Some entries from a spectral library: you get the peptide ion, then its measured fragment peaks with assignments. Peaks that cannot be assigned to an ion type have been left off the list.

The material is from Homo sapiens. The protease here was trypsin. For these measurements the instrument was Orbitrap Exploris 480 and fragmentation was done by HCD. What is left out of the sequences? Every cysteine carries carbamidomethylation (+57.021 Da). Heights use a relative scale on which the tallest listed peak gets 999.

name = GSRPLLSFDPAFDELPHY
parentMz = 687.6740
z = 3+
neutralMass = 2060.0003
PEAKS
120.081: I = 655 F immonium; 141.103: I = 185 internal PA-CO; 169.098: I = 200 internal PA; 183.149: I = 43 internal PL-CO; 211.146: I = 42 internal PL;
235.121: I = 374 internal PH; 245.077: I = 36 internal DE; 263.104: I = 180 internal FD; 284.126: I = 72 internal DPA; 301.164: I = 126 b3;
316.165: I = 43 internal PAF; 319.141: I = 251 y2; 350.136: I = 91 internal SFD; 392.149: I = 45 internal FDE; 398.184: I = 92 y3-H2O;
416.194: I = 788 y3; 431.194: I = 112 internal FDPA; 463.222: I = 51 internal LSFD; 483.305: I = 58 a5; 511.295: I = 148 b5;
529.277: I = 81 y4; 544.757: I = 136 y9²⁺; 596.392: I = 118 a6; 624.386: I = 277 b6; 658.327: I = 82 y5;
673.324: I = 92 internal PAFDEL; 693.408: I = 170 b7-H2O; 711.422: I = 266 b7; 773.352: I = 197 y6; 830.497: I = 94 a8;
858.486: I = 94 b8; 920.415: I = 304 y7; 955.506: I = 48 b9-H2O; 973.513: I = 999 b9; 991.465: I = 116 y8;
1088.516: I = 151 y9; 1141.600: I = 88 b11
Chance of being right: 99%

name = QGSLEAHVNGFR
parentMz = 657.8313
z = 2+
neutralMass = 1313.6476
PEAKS
120.081: I = 109 F immonium; 158.092: I = 130 a2; 168.078: I = 215 b2-H2O; 175.119: I = 203 y1; 186.089: I = 157 b2;
255.110: I = 118 b3-H2O; 365.195: I = 283 y6²⁺; 369.180: I = 182 b4-NH3; 379.212: I = 142 y3; 400.717: I = 111 y7²⁺;
493.254: I = 705 y4; 497.240: I = 170 b10²⁺; 498.221: I = 168 b5-NH3; 568.279: I = 184 b6-H2O; 592.322: I = 599 y5;
593.810: I = 118 y11²⁺; 648.827: I = 738 precursor-H2O²⁺; 649.324: I = 999 precursor-NH3²⁺; 706.324: I = 269 b7-NH3; 723.356: I = 170 b7;
729.383: I = 819 y6; 800.419: I = 811 y7; 929.455: I = 676 y8; 1042.558: I = 197 y9; 1129.575: I = 260 y10;
1186.593: I = 139 y11
Chance of being right: 99%